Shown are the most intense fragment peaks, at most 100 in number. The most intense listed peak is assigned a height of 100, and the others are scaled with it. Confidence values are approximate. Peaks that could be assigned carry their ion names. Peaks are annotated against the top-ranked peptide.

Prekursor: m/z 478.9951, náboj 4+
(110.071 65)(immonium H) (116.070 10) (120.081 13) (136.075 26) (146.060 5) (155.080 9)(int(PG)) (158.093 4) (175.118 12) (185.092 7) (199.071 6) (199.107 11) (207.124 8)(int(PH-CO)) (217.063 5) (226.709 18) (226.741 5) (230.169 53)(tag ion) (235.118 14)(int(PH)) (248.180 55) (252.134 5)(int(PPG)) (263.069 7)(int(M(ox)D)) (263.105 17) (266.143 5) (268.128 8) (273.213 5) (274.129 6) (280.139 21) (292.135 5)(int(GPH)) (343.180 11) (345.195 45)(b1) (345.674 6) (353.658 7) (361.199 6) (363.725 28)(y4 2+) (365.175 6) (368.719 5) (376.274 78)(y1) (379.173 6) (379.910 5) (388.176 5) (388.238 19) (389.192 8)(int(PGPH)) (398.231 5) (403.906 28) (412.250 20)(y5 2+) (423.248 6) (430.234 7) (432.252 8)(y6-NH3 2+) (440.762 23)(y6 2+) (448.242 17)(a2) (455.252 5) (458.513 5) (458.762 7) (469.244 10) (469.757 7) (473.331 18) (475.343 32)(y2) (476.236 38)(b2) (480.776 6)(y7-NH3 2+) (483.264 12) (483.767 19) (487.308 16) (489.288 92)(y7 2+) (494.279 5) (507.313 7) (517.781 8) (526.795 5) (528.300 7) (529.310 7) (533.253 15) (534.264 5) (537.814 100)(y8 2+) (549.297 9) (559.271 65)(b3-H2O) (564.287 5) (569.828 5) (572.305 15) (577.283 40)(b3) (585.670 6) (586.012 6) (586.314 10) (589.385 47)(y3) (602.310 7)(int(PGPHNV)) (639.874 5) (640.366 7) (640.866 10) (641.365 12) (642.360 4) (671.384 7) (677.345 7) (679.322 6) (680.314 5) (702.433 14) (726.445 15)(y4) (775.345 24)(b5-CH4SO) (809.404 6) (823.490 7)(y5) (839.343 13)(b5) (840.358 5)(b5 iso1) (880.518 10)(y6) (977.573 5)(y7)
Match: (tmt)-DMTM(ox)DPPGPHNVK(tmt)
How sure: 99%
Calculated mass: 1911.9588 Da; Share of listed intensity explained: 58%; Cleavages seen: 11 of 12; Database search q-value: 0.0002; Precursor neutral mass: 1911.951 Da; Residues the ladder does not order: M4-D5

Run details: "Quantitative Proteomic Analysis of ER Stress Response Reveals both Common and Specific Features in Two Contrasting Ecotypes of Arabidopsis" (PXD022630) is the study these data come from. Sample: Arabidopsis thaliana. Sample conditions: material: whole seedlings. The protease here was trypsin. Acquired on Q Exactive with HCD.